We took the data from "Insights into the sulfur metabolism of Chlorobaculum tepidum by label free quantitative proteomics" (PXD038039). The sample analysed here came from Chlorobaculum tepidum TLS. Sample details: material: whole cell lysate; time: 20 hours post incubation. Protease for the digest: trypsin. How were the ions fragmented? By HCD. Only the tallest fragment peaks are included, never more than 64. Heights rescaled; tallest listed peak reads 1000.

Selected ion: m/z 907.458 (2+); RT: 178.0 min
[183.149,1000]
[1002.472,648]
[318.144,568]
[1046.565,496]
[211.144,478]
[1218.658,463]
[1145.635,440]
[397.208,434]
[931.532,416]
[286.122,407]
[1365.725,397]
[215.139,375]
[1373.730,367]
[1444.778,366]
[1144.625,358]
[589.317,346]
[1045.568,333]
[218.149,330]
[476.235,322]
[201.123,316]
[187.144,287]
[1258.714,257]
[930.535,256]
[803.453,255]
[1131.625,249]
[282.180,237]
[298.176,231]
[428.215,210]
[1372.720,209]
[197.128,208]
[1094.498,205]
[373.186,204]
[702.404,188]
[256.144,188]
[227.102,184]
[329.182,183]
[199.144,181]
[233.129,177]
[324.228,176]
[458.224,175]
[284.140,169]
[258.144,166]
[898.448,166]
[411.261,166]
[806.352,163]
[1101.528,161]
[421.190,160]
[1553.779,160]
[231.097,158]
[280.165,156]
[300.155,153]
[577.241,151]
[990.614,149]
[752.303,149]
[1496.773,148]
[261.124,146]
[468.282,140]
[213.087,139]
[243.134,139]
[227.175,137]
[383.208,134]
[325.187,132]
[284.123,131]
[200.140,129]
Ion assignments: [(218.149, "y2 +AK"), (476.235, "y4 +EE"), (589.317, "y5 +I"), (702.404, "y6 +I"), (803.453, "y7 +T"), (1131.625, "y10 +SLQ"), (1218.658, "y11 +S"), (1365.725, "y12 +F"), (1496.773, "y13 +M"), (1553.779, "y14 +G"), (261.124, "b2 +YP"), (318.144, "b3 +G"), (200.140, "y2-H2O"), (201.123, "y2-NH3"), (329.182, "y3-H2O"), (458.224, "y4-H2O"), (752.303, "b7-H2O"), (1094.498, "b10-H2O"), (233.129, "a2"), (898.448, "prec-H2O²⁺"), (286.122, "int PGM")]
First choice: YPGMFSSLQTIIEEAK
Match confidence: 0.99
PTMs: none
Calculated monoisotopic mass: 1812.8968 Da
Matched intensity: 33%
Cleavages seen: 10 of 15
Protein match: DNA polymerase I (polA, Q8KBW5)
Taxon: Chlorobaculum tepidum
Precursor neutral mass: 1812.901 Da